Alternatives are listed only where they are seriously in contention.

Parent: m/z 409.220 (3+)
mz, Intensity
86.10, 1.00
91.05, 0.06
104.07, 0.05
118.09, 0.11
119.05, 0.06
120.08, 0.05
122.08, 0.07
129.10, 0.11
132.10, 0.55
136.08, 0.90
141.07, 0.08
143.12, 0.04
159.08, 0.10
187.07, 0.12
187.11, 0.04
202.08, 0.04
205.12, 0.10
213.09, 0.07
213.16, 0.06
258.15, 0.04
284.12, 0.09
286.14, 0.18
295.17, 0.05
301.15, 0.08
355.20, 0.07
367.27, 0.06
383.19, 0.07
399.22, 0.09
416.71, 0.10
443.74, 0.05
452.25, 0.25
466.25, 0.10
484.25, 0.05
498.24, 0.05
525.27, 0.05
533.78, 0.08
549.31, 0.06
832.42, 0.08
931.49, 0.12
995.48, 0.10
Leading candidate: KEKYPDAVYL [0.99]
Monoisotopic mass: 1224.6390 Da
Bonds covered: 5 of 9
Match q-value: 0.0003
Protein match: Centromere protein P (CENPP, Q6IPU0)
Position in protein: 188-197
Protein's organism: Homo sapiens
Order not shown by the fragments: K1-E2, K3-Y4, P5-A7
Peak annotations:
* 86.10 = Imm-L/I
* 136.08 = Imm-Y
* 132.10 = y1
* 286.14 = internal DAV
* 931.49 = b8
* 187.07 = internal DA
* 416.71 = b7++
* 466.25 = b8++
* 159.08 = internal DA-CO
* 284.12 = internal PDA
* 832.42 = b7
* 383.19 = internal PDAV
* 213.09 = internal PD
* 549.31 = b4
* 295.17 = y2
* 258.15 = b2

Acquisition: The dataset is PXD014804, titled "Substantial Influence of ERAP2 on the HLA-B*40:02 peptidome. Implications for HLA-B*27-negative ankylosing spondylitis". In terms of species, the sample is from Homo sapiens. The sample: strain: HMy2.C1R transfected with HLA-B*40:02; material: B lymphoblastoid cells; extract: HLA class I-bound peptides (W6/32 immunoaffinity, acid elution). These peptides were analyzed without prior protease digestion. Peptides were fragmented with HCD and the spectra were recorded on Q Exactive.